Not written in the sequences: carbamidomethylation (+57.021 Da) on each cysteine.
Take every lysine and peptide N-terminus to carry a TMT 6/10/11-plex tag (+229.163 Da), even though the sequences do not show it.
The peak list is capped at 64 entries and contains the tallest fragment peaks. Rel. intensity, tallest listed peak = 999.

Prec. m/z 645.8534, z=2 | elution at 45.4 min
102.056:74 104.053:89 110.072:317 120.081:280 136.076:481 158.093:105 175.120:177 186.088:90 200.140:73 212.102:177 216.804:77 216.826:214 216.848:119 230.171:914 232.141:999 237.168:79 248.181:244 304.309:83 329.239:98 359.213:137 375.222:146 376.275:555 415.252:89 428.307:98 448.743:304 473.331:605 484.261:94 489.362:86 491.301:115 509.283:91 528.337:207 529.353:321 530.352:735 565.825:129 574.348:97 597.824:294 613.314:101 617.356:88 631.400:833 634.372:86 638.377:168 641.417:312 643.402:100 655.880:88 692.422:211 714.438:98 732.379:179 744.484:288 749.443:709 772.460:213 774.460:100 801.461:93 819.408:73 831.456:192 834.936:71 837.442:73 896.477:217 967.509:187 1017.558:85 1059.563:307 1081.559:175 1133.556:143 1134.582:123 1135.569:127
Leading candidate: EIMEVLDGR
Conf.: almost certain, 99%
Matched intensity: 23%
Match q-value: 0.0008
From protein: Coiled-coil and C2 domain-containing protein 1B (Cc2d1b, Q5FVK6)
Location: 805-813
Taxon: Rattus norvegicus
Residues whose order the peaks leave open: M3-E4, L6-D7
Annotated peaks:
102.056 74 imm. E
104.053 89 imm. M
110.072 317 ?
120.081 280 ?
136.076 481 ?
158.093 105 y1-NH3
175.120 177 y1
186.088 90 ?
200.140 73 ?
212.102 177 ?
216.804 77 ?
216.826 214 ?
216.848 119 ?
230.171 914 tag ion
232.141 999 y2
237.168 79 ?
248.181 244 ?
304.309 83 ?
329.239 98 ?
359.213 137 b1
375.222 146 ?
376.275 555 ?
415.252 89 ?
428.307 98 ?
448.743 304 ?
473.331 605 ?
484.261 94 ?
489.362 86 ?
491.301 115 ?
509.283 91 ?
528.337 207 ?
529.353 321 ?
530.352 735 ?
565.825 129 ?
574.348 97 ?
597.824 294 ?
613.314 101 ?
617.356 88 ?
631.400 833 ?
634.372 86 ?
638.377 168 ?
641.417 312 ?
643.402 100 ?
655.880 88 ?
692.422 211 ?
714.438 98 ?
732.379 179 b4
744.484 288 ?
749.443 709 ?
772.460 213 ?
774.460 100 ?
801.461 93 ?
819.408 73 y7
831.456 192 b5
834.936 71 ?
837.442 73 ?
896.477 217 ?
967.509 187 ?
1017.558 85 ?
1059.563 307 b7
1081.559 175 ?
1133.556 143 ?
1134.582 123 ?
1135.569 127 ?
Apparently also in the isolation window: VVTYGM[Oxidation]ANLLTGPK (3+, m/z 646.71): y1 376.275, b2 428.307, y2 473.331, b3 529.353, y3 530.352, y4 631.400, b4 692.422, y5 744.484, b5 749.443, b6 896.477, b7 967.509, b8 1081.559

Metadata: The sample was taken from Rattus norvegicus. Recorded for this sample: material: adenohypophysis; multiplexed conditions: negative control and GnRH (gonadorelin) treated. Enzyme used for proteolysis: trypsin. Precursors were fragmented using HCD; instrument: Q Exactive HF.